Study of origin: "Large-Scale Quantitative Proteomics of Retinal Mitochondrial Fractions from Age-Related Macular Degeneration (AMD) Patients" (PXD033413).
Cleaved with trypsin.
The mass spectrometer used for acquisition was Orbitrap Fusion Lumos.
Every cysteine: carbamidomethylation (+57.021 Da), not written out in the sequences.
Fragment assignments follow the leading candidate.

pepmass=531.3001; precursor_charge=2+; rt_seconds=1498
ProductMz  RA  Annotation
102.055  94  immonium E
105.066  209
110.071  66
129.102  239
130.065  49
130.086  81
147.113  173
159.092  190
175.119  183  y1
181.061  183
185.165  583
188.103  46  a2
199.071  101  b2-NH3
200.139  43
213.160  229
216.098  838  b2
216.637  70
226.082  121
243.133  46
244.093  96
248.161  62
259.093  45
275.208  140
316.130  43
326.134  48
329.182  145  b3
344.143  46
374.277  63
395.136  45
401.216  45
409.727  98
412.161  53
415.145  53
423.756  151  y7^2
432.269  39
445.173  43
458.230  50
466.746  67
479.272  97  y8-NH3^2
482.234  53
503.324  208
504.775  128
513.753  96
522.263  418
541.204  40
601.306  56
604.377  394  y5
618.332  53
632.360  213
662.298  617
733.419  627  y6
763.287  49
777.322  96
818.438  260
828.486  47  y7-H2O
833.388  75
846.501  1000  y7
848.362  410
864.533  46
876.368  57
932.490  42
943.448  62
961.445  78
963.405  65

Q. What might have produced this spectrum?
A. SQLETSLKR (very high)

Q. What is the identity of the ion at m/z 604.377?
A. The signal at m/z 604.377 corresponds to y5, namely the last 5 residues (TSLKR), charge 1+.

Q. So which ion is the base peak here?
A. m/z 846.501 is identified as y7, representing the last 7 residues (LETSLKR), charge 1+.